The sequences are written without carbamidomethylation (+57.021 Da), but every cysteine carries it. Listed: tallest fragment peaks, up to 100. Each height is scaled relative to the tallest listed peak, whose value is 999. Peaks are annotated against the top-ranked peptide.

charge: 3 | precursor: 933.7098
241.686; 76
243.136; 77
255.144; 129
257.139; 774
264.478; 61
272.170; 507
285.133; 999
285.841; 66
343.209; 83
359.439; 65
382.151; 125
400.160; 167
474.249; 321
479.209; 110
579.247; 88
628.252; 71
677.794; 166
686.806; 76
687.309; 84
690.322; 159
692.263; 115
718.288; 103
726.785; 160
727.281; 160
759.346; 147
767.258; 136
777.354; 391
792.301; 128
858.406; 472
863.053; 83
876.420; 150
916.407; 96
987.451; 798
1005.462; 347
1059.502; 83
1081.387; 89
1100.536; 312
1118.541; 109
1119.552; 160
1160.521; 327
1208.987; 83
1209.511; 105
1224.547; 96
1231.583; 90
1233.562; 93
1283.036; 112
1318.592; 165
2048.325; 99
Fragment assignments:
- y2 +PR, 272.170
- y3 +A, 343.209
- y4 +M, 474.249
- y6 +SE, 690.322
- y7 +S, 777.354
- y8 +V, 876.420
- y9 +E, 1005.462
- y10 +I, 1118.541
- b2 +HF, 285.133
- b3 +D, 400.160
- b13++, 692.263
- y2-NH3, 255.144
- y7-H2O, 759.346
- y8-H2O, 858.406
- y9-H2O, 987.451
- y10-H2O, 1100.536
- y11-H2O, 1231.583
- y12-H3PO4, 1318.592
- y23-H3PO4++, 1208.987
- b3-H2O, 382.151
- b9-H3PO4++, 479.209
- b11-H3PO4++, 579.247
- b14-H3PO4++, 726.785
- b14-NH3++, 767.258
- b15-H3PO4++, 792.301
- a2, 257.139
- IE internal, 243.136
- b14-H3PO4++ isotope, 727.281
Candidate: HFDSTGRSS[+79.9663]AEGAS[+79.9663]MIEVSSEMAPR [30%] or HFDS[+79.9663]TGRSSAEGAS[+79.9663]MIEVSSEMAPR [30%] or HFDSTGRS[+79.9663]SAEGAS[+79.9663]MIEVSSEMAPR [25%] or HFDST[+79.9663]GRSSAEGAS[+79.9663]MIEVSSEMAPR [10%]
Neutral mass: 2798.108 Da

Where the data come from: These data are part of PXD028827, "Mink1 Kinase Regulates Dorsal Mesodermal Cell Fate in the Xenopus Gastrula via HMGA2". Origin (species): Xenopus tropicalis. The mass spectrometer used for acquisition was LTQ Orbitrap Elite.